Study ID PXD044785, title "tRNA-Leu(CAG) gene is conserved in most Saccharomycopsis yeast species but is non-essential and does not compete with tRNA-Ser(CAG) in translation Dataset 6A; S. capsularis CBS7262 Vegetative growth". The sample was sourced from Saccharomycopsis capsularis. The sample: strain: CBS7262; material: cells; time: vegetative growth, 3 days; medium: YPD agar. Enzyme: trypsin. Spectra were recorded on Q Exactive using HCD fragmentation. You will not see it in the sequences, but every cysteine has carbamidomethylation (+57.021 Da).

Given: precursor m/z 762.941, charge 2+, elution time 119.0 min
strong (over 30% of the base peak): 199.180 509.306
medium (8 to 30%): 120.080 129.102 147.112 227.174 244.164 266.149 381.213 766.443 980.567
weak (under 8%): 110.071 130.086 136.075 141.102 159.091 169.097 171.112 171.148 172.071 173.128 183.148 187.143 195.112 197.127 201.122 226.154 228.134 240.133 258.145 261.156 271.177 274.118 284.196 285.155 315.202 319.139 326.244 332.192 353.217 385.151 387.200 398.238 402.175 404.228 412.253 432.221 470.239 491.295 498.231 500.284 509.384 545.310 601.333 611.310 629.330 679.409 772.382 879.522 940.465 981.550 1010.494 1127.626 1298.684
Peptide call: LIGNFTLSGIPPAPK
Confidence in the match: 99%
Modified residues: none | Chemical formula: C72H117N17O19 | Calculated mass: 1523.8712 Da | Source protein: Hsp70 family ATPase (DASC09_040250, A0AAV5QP65) | Precursor neutral mass: 1523.867 Da
Peak assignments:
* 120.080 = imm. F
* 129.102 = y1-H2O
* 130.086 = y1-NH3
* 141.102 = internal PA-CO
* 147.112 = y1
* 169.097 = internal PA
* 171.112 = internal IG
* 172.071 = internal GN
* 173.128 = internal LS-CO
* 195.112 = internal PP
* 199.180 = a2
* 201.122 = internal LS
* 226.154 = y2-H2O
* 227.174 = b2
* 240.133 = internal LSG-H2O
* 244.164 = y2
* 258.145 = internal LSG
* 266.149 = internal PPA
* 284.196 = b3
* 285.155 = internal IGN
* 315.202 = y3
* 319.139 = internal GNF
* 381.213 = b4-NH3
* 398.238 = b4
* 412.253 = y4
* 432.221 = internal IGNF
* 509.306 = y5
* 545.310 = b5
* 629.330 = b6-NH3
* 679.409 = y7
* 766.443 = y8
* 879.522 = y9
* 980.567 = y10
* 1127.626 = y11